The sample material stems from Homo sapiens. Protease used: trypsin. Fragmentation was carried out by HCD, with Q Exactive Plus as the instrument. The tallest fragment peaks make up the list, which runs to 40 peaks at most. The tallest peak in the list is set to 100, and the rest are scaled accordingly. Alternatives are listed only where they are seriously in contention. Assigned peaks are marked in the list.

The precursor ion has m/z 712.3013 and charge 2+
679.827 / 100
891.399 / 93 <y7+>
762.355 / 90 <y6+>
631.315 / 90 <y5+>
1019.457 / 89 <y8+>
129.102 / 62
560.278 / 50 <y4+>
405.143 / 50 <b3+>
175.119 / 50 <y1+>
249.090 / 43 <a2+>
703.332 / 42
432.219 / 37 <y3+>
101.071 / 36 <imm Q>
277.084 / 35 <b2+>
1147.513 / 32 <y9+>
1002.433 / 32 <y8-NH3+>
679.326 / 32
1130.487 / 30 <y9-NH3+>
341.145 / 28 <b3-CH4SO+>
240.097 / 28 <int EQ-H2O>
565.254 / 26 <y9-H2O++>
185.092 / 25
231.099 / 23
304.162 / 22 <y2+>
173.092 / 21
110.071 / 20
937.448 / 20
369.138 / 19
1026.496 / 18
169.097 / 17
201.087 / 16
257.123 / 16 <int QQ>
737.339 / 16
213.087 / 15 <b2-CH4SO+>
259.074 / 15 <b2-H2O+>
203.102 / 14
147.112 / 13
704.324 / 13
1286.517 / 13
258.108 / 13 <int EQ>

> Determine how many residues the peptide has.
11 residues long.

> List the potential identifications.
M(ox)EQQEMAQQER
Assignment confidence: almost certain, 99%
Other contenders: none found

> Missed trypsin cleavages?
None present.

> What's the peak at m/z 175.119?
The ion at m/z 175.119 is y1+, corresponding to the last residue (R), charge 1+.